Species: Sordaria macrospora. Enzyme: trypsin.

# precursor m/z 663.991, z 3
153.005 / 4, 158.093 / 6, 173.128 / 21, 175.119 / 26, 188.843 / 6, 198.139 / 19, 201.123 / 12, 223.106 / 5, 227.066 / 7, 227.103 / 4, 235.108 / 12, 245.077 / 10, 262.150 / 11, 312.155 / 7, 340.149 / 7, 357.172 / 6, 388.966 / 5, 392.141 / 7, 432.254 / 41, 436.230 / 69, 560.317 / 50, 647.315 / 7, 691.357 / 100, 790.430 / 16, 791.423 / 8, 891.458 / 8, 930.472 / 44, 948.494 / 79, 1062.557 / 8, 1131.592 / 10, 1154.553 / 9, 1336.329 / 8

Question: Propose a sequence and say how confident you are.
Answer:
* EDLSSYFSLGTVMQGLSR [high]

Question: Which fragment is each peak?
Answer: y1-NH3 158.093; internal LS-CO 173.128; y1 175.119; internal LS 201.123; b2-H2O 227.066; internal FS 235.108; b2 245.077; y2 262.150; b3-H2O 340.149; y4 432.254; y5 560.317; y6 691.357; y7 790.430; y8 891.458; y9-H2O 930.472; y9 948.494; y11-NH3 1131.592

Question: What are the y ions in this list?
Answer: y1, y2, y4, y5, y6, y7, y8 and y9.

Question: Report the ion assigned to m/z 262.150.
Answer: m/z 262.150 represents y2, namely the last 2 residues (SR), charge 1+.